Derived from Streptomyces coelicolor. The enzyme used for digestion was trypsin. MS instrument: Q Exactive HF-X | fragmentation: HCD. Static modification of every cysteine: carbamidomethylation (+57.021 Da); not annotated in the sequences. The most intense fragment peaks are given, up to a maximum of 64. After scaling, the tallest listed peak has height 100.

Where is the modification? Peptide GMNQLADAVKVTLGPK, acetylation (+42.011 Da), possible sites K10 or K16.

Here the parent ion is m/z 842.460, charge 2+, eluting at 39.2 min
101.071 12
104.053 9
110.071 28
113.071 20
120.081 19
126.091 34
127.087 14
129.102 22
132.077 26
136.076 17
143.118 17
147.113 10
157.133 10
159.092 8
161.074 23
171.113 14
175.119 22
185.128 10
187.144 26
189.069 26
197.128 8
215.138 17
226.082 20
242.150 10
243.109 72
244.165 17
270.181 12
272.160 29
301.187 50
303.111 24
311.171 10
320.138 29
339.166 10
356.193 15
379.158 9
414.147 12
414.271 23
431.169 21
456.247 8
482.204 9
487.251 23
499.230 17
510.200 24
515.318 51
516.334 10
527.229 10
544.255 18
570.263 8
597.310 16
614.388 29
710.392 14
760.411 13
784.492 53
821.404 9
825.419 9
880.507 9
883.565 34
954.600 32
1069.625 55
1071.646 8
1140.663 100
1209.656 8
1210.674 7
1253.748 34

Looking at y3 at 301.187, y5 at 515.318 and y6 at 614.388, the match is with K10, not with K16. The peptide is GMNQLADAVK[+42.0106]VTLGPK, with the modification on K10.

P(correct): 99%
Peak assignments: 101.07 imm Q, 104.05 imm M, 126.09 imm K(ac)-17, 129.10 y1-18, 143.12 imm K(ac), 147.11 y1, 157.13 int. LA-28, 161.07 a2, 171.11 int. AV, 185.13 int. LA, 187.14 int. TL-28, 189.07 b2, 197.13 int. TL-18, 215.14 int. TL, 242.15 int. QL, 243.11 int. NQ, 244.17 y2, 270.18 int. VK[+42.0106], 272.16 int. TLG, 301.19 y3, 303.11 b3, 356.19 int. NQL, 414.15 b4-17, 414.27 y4, 431.17 b4, 456.25 int. DAVK[+42.0106], 515.32 y5, 527.23 b5-17, 544.26 b5, 614.39 y6, 784.49 y7, 883.57 y8, 954.60 y9, 1069.63 y10, 1140.66 y11, 1253.75 y12